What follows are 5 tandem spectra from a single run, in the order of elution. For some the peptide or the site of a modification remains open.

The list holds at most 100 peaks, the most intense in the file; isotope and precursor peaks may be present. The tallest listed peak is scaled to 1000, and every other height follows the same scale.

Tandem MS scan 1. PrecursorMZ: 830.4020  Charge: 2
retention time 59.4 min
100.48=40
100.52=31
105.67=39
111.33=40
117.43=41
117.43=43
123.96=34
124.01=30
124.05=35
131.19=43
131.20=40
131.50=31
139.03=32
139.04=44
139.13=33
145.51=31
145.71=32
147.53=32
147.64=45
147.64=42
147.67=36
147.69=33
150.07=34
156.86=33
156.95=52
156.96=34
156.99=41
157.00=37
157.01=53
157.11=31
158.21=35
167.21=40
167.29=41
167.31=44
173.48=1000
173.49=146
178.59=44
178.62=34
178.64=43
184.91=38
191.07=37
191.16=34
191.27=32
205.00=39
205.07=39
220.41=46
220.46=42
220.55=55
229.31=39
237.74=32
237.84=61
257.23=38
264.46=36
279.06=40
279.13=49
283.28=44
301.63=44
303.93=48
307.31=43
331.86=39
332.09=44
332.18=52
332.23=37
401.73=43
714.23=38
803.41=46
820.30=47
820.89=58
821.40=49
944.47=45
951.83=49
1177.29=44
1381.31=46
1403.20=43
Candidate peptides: no peptide assigned

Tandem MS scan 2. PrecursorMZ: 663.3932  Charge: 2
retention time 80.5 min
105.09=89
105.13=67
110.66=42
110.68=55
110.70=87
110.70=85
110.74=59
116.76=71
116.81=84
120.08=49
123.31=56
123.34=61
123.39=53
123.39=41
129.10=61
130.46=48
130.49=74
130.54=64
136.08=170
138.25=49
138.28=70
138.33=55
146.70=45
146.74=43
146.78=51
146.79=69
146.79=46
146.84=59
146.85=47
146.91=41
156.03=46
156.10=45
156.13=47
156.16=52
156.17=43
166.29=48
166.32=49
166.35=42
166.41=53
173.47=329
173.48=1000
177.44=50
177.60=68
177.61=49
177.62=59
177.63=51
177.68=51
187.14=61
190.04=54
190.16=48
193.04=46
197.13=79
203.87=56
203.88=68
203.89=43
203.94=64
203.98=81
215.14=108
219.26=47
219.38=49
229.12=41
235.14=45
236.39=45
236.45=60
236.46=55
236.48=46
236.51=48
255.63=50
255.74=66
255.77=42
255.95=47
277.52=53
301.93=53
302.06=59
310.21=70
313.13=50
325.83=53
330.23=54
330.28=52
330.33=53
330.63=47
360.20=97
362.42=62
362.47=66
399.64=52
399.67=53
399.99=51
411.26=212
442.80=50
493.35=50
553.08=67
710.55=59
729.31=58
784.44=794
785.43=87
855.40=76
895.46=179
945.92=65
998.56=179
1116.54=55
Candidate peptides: unidentified

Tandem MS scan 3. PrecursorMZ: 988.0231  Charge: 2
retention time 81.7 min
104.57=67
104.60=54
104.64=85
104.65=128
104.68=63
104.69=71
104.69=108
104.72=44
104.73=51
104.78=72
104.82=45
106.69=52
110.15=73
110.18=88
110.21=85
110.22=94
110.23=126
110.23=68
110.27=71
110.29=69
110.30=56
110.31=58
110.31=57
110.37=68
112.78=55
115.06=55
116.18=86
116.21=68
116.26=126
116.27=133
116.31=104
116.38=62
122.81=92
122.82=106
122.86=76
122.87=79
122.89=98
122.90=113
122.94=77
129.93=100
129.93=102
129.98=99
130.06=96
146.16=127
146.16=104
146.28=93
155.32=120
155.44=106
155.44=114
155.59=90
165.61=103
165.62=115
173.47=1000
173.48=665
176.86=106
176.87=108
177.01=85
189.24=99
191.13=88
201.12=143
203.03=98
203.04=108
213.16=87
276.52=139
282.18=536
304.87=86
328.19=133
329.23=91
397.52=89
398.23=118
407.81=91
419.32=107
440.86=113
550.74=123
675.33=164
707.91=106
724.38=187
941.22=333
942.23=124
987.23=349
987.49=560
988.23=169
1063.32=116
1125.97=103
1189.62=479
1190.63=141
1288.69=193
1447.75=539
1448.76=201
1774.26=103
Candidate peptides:
1) VTVLDPGGTTFLVGEQVDK	tentative, 60%
Ions assigned: 201.12 -> b2, 282.18 -> b3-H2O, 675.33 -> y6, 724.38 -> y14²⁺, 1447.75 -> y14, 1448.76 -> y14 isotope

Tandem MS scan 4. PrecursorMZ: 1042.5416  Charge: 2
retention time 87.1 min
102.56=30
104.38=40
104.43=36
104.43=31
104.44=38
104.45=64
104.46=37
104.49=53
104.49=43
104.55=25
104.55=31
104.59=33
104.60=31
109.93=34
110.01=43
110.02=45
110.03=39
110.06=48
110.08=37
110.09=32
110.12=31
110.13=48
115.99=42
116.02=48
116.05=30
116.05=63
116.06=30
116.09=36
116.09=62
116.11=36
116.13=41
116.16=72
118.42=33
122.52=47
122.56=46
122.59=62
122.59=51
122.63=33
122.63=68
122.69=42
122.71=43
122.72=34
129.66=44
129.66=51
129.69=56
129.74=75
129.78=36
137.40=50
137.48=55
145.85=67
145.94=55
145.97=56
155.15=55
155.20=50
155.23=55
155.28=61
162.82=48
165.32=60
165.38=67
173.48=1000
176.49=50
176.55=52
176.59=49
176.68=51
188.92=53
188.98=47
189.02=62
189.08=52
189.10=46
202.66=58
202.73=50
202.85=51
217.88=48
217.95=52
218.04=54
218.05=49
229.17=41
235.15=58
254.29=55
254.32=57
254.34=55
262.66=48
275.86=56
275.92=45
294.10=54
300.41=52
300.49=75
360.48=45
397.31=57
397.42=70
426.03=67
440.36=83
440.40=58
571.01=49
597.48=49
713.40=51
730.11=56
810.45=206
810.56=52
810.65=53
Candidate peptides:
1) LFGGLTNDQNITPPAAIDAR	tentative, 60%
Ions assigned: 713.40 -> y7, 810.45 -> y8

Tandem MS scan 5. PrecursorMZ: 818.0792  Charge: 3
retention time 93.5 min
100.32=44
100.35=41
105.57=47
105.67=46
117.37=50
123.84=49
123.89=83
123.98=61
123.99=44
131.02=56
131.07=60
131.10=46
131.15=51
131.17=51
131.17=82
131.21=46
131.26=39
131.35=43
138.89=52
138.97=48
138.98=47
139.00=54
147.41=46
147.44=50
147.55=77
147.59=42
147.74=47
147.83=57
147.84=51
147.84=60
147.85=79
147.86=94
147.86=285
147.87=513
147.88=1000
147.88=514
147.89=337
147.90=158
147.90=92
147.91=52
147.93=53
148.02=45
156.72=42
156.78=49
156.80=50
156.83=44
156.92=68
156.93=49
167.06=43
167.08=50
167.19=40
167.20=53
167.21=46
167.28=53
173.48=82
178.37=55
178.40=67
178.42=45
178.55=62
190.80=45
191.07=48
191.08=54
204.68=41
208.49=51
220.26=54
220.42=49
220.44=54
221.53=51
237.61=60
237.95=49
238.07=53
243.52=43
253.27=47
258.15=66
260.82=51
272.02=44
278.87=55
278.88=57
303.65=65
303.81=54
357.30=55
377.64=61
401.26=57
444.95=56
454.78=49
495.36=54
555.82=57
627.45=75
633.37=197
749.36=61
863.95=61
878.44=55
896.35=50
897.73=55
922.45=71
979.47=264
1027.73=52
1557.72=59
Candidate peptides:
1) SAVLYADQPSLSQLGC[Carbamidomethyl]EPLTFR	tentative, 60%
Ions assigned: 258.15 -> b3, 633.37 -> y5, 922.45 -> y7, 979.47 -> y8

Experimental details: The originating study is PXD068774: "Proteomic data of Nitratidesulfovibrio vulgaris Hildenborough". The sample material stems from Nitratidesulfovibrio vulgaris str. Hildenborough. The study examines how the sulfonamide antibiotic sulfamethoxazole (SMX) affects the physiology and proteome of the sulfate-reducing bacterium Nitratidesulfovibrio vulgaris Hildenborough, which transforms SMX anaerobically. Triplicate cultures grown on hydrogen plus acetate with sulfate, with or without 100 µM SMX, and SMX cultures grown with lactate and sulfate were harvested in stationary phase for label-free shotgun proteomics. The sample: strain: Hildenborough DSM 644; material: whole cell pellet; treatment: no sulfamethoxazole; dose: 0 µM; medium: hydrogen, acetate, sulfate; time: day 31, late stationary phase; extract: tryptic digest of crude extract. Protease used: trypsin. Run on Orbitrap Fusion, fragmented with HCD.